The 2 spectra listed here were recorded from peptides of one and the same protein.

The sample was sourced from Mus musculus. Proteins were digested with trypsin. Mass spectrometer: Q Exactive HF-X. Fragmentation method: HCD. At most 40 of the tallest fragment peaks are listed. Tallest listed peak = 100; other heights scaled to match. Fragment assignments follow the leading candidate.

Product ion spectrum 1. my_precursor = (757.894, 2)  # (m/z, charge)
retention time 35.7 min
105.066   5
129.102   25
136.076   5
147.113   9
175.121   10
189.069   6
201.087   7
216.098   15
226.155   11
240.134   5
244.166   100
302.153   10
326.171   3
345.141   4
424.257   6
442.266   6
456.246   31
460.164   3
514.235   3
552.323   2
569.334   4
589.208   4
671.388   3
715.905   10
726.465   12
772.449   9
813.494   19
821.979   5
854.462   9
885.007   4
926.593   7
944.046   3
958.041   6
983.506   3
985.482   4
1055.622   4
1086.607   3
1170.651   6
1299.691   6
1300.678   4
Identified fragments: 175.121 (y1) | 726.465 (y6) | 813.494 (y7) | 1055.622 (y9) | 1170.651 (y10) | 1299.691 (y11) | 216.098 (b2) | 345.141 (b3) | 460.164 (b4) | 589.208 (b5)
Peptide matches:
* SQEDEISPVNKIR - 0.99

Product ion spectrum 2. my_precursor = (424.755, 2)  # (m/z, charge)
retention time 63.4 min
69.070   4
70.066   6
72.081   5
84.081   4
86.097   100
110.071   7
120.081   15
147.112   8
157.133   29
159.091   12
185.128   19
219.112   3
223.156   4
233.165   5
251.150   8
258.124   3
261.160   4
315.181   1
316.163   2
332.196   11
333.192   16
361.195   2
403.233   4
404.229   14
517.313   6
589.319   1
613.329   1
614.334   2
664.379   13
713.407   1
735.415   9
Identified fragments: 147.112 (y1) | 333.192 (y2) | 404.229 (y3) | 517.313 (y4) | 664.379 (y5) | 735.415 (y6) | 185.128 (b2) | 332.196 (b3) | 315.181 (y2-H2O) | 316.163 (y2-NH3) | 157.133 (a2) | 219.112 (internal AF) | 233.165 (internal FI-CO) | 258.124 (internal AW) | 261.160 (internal FI) | 403.233 (internal AFIA) | 84.081 (immonium K-NH3) | 86.097 (immonium L/I) | 120.081 (immonium F) | 159.091 (immonium W)
Peptide matches:
* IAFIAWK - 0.99

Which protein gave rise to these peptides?
Telomere-associated protein RIF1 (Rif1, Q6PR54).